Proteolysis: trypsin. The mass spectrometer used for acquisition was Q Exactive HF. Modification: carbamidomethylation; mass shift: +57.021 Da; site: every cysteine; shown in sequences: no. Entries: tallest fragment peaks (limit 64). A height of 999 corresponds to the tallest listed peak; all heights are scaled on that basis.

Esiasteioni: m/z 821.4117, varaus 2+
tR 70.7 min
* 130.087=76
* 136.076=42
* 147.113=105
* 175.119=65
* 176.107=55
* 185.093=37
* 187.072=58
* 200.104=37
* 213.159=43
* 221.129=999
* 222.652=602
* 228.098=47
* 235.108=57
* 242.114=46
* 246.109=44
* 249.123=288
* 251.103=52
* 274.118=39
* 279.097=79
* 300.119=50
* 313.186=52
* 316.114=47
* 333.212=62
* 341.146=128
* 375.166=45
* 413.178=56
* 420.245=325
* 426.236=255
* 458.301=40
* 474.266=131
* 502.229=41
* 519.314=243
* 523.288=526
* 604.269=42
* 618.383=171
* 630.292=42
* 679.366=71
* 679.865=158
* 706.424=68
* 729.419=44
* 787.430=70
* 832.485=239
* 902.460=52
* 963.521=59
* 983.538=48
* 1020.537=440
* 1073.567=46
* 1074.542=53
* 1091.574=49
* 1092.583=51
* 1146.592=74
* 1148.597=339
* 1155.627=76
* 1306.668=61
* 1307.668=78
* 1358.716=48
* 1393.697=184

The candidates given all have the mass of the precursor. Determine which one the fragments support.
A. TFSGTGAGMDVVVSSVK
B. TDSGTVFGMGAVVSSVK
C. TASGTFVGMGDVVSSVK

Chosen: A (TFSGTGAGMDVVVSSVK). Compare the matched b and y ions: 12 for A, 5 for B and 5 for C.

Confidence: secure, 99%
Assignments:
221.129	a2
1020.537	y10
1148.597	y12
420.245	y4
249.123	b2
519.314	y5
1393.697	y15
618.383	y6
147.113	y1
1307.668	y14 M+1
130.087	y1-NH3
333.212	y3
1306.668	y14
963.521	y9
235.108	internal-FS
1074.542	y11-NH3
1092.583	y11 M+1
1091.574	y11
228.098	internal-SGT-H2O
1073.567	y11-H2O
375.166	b4-H2O
246.109	internal-SGT
604.269	b7-H2O